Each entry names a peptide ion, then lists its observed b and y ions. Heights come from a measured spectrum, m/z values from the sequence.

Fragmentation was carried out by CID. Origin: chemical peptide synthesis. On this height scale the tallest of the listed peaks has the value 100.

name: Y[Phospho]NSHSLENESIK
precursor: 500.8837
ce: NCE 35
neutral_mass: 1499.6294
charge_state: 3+
mzs: [147.113, 238.639, 260.197, 295.661, 335.105, 347.229, 358.080, 360.182, 391.647, 416.724, 445.112, 456.168, 460.240, 476.271, 513.190, 528.770, 572.286, 577.711, 582.171, 590.314, 621.227, 629.307, 669.203, 677.769, 719.357, 782.287, 832.441, 911.329, 919.473]
intensities: [4, 1, 3, 8, 2, 17, 31, 15, 21, 5, 17, 50, 7, 17, 4, 14, 100, 9, 5, 71, 9, 20, 12, 59, 51, 13, 2, 7, 1]
label: ["y1", "y4^2+", "y2", "y5^2+", "b5^2+", "y3", "b2", "y6^2+", "b6^2+", "y7^2+", "b3", "b7^2+", "y8^2+", "y4", "b8^2+", "y9^2+", "y10^2+", "b9^2+", "b4", "y5", "b10^2+", "y11^2+", "b5", "b11^2+", "y6", "b6", "y7", "b7", "y8"]

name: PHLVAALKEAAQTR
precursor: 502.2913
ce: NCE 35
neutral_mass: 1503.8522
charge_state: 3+
mzs: [235.119, 276.167, 338.175, 348.203, 402.222, 404.225, 415.766, 447.271, 458.764, 475.262, 480.287, 494.283, 515.806, 518.309, 529.801, 546.299, 551.324, 579.336, 589.346, 615.354, 635.878, 665.878, 675.342, 702.430, 704.407, 803.437, 830.525]
intensities: [30, 3, 1, 4, 5, 5, 2, 3, 4, 16, 9, 10, 3, 2, 10, 15, 2, 32, 8, 3, 100, 1, 27, 18, 17, 4, 4]
label: ["b2", "y2", "y6^2+", "b3", "y7^2+", "y3", "b8^2+", "b4", "y8^2+", "y4", "b9^2+", "y9^2+", "b10^2+", "b5", "y10^2+", "y5", "b11^2+", "y11^2+", "b6", "b12^2+", "y12^2+", "b13^2+", "y6", "b7", "y13^2+", "y7", "b8"]

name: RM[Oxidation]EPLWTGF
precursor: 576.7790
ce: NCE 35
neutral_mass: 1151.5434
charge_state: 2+
mzs: [166.086, 223.108, 304.144, 324.155, 415.205, 433.186, 465.729, 494.239, 510.235, 530.239, 643.323, 720.372, 829.403, 849.414, 930.450, 987.472]
intensities: [7, 20, 1, 50, 5, 13, 33, 96, 26, 8, 34, 12, 100, 1, 46, 26]
label: ["y1", "y2", "b2", "y3", "b6^2+", "b3", "b7^2+", "b8^2+", "y4", "b4", "b5", "y6", "b6", "y7", "b7", "b8"]

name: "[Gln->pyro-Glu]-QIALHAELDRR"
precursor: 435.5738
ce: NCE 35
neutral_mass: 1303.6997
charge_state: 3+
mzs: [166.114, 175.119, 223.627, 225.123, 280.169, 296.160, 331.220, 344.690, 380.209, 409.245, 448.738, 505.281, 540.799, 546.303, 565.801, 617.341, 746.383, 974.494]
intensities: [23, 6, 1, 1, 15, 5, 13, 5, 56, 2, 100, 32, 50, 9, 11, 2, 5, 7]
label: ["y2^2+", "y1", "y3^2+", "b2", "y4^2+", "b3", "y2", "y5^2+", "y6^2+", "b4", "y7^2+", "y8^2+", "y9^2+", "b5", "b10^2+", "b6", "b7", "b9"]

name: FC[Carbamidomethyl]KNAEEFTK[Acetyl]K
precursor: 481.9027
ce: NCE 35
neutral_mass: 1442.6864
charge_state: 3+
mzs: [147.113, 209.637, 218.604, 283.171, 308.106, 311.144, 317.218, 347.692, 375.666, 412.213, 418.266, 436.201, 440.187, 447.732, 504.753, 513.721, 550.244, 564.245, 565.334, 568.801, 621.281, 648.816, 649.298, 694.377, 750.324, 823.420, 879.367, 894.457, 1008.500]
intensities: [11, 1, 2, 18, 26, 11, 99, 5, 57, 11, 67, 8, 54, 8, 13, 12, 9, 6, 100, 59, 15, 66, 14, 79, 18, 4, 12, 1, 2]
label: ["y1", "y3^2+", "b3^2+", "y4^2+", "b2", "b5^2+", "y2", "y5^2+", "b6^2+", "y6^2+", "y3", "b3", "b7^2+", "y7^2+", "y8^2+", "b8^2+", "b4", "b9^2+", "y4", "y9^2+", "b5", "y10^2+", "b10^2+", "y5", "b6", "y6", "b7", "y7", "y8"]